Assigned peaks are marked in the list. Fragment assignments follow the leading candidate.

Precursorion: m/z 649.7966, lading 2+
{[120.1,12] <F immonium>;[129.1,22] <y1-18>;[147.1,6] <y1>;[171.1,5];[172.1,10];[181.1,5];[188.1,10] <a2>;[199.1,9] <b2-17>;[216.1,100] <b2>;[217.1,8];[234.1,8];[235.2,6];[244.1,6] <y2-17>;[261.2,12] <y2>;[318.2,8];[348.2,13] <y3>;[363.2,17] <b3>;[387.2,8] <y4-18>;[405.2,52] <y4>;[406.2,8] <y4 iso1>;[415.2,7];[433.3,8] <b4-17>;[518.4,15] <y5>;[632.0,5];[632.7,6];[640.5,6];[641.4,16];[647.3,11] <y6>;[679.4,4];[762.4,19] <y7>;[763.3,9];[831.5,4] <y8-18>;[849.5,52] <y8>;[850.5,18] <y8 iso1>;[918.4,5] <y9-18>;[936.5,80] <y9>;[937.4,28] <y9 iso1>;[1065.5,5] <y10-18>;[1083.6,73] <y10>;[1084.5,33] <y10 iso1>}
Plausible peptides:
1) TNFSSDEIGSNK	very high
Mods: none | Molecular formula: C53H83N15O23 | Calculated monoisotopic mass: 1297.5786 Da | Mass error: +0.0 ppm | Intensity explained: 86% | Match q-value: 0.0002 | Source protein: Uncharacterized protein (Ccel_0172, B8I4K6) | Protein's organism: Ruminiclostridium cellulolyticum | Neutral mass: 1297.579 Da | Order not fixed by the main ion series: T1-N2

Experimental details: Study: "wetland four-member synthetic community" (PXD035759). Conditions of this sample: organism: Ruminiclostridium cellulolyticum + Desulfovibrio vulgaris + Methanospirillum hungatei + Methanosaeta concilii; strain: H10 + Hildenborough + JF-1 + GP6; material: cells (quad-culture cell pellet); medium: modified VM medium with 10 g/L cellulose. Digestion protease: trypsin. Spectra were recorded on LTQ Orbitrap Elite using HCD fragmentation. The fragment scans are low resolution (about ±0.5 m/z).